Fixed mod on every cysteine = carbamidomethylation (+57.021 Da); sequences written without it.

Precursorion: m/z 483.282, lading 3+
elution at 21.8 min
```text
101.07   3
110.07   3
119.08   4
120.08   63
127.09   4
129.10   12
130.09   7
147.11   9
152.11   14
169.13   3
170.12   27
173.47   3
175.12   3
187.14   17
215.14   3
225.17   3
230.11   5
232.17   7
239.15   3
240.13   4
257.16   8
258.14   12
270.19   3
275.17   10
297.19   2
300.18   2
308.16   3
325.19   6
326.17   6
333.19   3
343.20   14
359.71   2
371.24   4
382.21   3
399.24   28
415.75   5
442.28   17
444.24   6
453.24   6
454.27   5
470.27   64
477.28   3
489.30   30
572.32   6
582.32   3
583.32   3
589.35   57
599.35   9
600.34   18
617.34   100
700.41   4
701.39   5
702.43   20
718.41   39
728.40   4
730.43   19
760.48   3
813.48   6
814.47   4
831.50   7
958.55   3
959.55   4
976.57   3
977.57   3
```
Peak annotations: imm. Q (101.07) | imm. F (120.08) | b2-NH3 2+ (127.09) | y1-H2O (129.10) | y1-NH3 (130.09) | y1 (147.11) | internal-LT-CO (187.14) | internal-LT (215.14) | internal-TQ (230.11) | y2-H2O (257.16) | y2-NH3 (258.14) | b2 (270.19) | y2 (275.17) | internal-QK[+86.0368] (343.20) | y5 2+ (359.71) | a3 (371.24) | b3-NH3 (382.21) | b3 (399.24) | a4 (442.28) | internal-TQK[+86.0368] (444.24) | b4-NH3 (453.24) | b4 (470.27) | parent-H2O 3+ (477.28) | y3 (489.30) | a5 (589.35) | y4-H2O (599.35) | y4-NH3 (600.34) | b5 (617.34) | y5-H2O (700.41) | y5-NH3 (701.39) | a6 (702.43) | y5 (718.41) | b6 (730.43) | y6-H2O (813.48) | y6-NH3 (814.47) | y6 (831.50)
Putative peptide: RLEAFLTQK[+86.0368]QK 90%
Bonds covered: 8 of 10
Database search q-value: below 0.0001
Source protein: Dual specificity mitogen-activated protein kinase kinase 1 (Map2k1, P31938)
Protein's organism: Mus musculus
Neutral mass: 1446.824 Da
Stretches of unproven order: R1-L2, T7-Q8

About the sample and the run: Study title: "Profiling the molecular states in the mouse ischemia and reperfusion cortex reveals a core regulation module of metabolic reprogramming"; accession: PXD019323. The sample was prepared from Mus musculus. Proteins were proteolysed with trypsin. Fragmentation: HCD; instrument: Q Exactive Plus.